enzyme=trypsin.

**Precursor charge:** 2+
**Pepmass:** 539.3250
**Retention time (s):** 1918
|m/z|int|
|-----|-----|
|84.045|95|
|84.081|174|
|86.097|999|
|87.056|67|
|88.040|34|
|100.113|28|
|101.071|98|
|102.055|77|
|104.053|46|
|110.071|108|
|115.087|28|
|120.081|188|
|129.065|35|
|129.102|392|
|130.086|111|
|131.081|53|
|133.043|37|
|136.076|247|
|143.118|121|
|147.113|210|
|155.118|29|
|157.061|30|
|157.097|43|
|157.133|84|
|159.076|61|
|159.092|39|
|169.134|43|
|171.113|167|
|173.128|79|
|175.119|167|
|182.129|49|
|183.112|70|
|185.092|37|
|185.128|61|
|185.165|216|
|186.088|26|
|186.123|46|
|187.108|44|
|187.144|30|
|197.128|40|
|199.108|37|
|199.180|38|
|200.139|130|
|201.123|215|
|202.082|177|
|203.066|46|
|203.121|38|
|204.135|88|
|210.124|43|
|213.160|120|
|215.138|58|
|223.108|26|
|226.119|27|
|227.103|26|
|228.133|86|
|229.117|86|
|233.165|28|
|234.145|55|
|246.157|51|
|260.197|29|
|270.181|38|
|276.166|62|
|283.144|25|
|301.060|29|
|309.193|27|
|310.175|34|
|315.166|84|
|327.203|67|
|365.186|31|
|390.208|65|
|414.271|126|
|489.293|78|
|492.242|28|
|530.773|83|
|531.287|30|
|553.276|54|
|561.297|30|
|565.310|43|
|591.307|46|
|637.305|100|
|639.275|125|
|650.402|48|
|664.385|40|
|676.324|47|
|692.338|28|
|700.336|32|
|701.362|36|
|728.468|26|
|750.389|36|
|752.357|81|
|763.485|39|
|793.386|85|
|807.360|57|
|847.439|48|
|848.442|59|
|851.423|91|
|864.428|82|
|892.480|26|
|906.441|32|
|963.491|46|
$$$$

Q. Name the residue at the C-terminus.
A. Lysine, K.

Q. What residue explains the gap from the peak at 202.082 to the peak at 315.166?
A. The gap is 113.084, which matches leucine or isoleucine (L/I), residue mass 113.084.

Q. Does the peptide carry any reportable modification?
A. No, none to report.

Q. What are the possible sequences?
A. SNIIHVPIGK
Posterior probability: 99%

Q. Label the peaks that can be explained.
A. imm K-NH3 84.081, imm L/I 86.097, imm N 87.056, imm H 110.071, y1-H2O 129.102, y1-NH3 130.086, y1 147.113, y2-H2O 186.123, y2-NH3 187.108, b2 202.082, y2 204.135, b3 315.166, y4 414.271, b5 565.310, y6 650.402, b6 664.385, y7 763.485

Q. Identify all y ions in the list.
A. y1, y2, y4, y6 and y7.

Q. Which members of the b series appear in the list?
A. b2, b3, b5 and b6.

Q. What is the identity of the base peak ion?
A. The peak at m/z 86.097 is imm L/I: the immonium ion of leucine or isoleucine.

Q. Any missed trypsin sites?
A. No.